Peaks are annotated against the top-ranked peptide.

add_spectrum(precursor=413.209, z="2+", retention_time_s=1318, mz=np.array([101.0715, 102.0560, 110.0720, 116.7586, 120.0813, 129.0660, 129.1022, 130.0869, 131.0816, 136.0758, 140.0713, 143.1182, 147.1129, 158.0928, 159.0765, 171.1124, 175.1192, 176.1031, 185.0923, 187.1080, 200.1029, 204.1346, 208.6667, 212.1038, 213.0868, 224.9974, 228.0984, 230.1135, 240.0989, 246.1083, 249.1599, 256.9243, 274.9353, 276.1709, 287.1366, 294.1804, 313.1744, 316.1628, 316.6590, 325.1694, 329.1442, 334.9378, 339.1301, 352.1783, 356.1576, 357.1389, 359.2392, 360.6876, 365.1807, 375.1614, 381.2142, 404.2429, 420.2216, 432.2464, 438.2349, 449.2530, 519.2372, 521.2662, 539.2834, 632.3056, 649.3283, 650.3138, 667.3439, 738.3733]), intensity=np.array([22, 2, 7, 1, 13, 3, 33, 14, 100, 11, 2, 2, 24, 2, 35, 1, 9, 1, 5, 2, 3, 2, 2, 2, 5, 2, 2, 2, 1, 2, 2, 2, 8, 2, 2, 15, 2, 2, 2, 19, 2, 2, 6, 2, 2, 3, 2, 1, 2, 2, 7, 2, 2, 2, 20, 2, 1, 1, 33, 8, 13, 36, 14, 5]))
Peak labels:
- y1, 147.1129
- y2, 294.1804
- y3, 381.2142
- y4, 438.2349
- y5, 539.2834
- y6, 667.3439
- y7, 738.3733
- b2, 159.0765
- b3, 287.1366
- y1-H2O, 129.1022
- y1-NH3, 130.0869
- y2-H2O, 276.1709
- y4-H2O, 420.2216
- y5-H2O, 521.2662
- y6-H2O, 649.3283
- y6-NH3, 650.3138
- y6-H2O++, 325.1694
- y7-H2O++, 360.6876
- a2, 131.0816
- internal-AQ, 200.1029
- internal-QT-H2O, 212.1038
- internal-TGS-H2O, 228.0984
- internal-QT, 230.1135
- internal-TGS, 246.1083
- imm Q, 101.0715
- imm F, 120.0813
Putative peptide: SAQTGSFK
Reliability: 99%
Modifications: none
Elemental formula: C35H56N10O13
Calculated monoisotopic mass: 824.4028 Da
Share of listed intensity explained: 79%
Cleavages seen: 7 of 7
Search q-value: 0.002
Stretches of unproven order: none

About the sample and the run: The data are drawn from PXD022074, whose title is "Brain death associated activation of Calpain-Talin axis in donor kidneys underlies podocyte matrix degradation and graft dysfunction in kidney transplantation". Species sampled: Homo sapiens. Sample conditions: run type: fraction series; material: kidney cortex biopsy, pooled; fraction: gel slice 23. The proteins had been digested by trypsin. Data acquired on Q Exactive HF.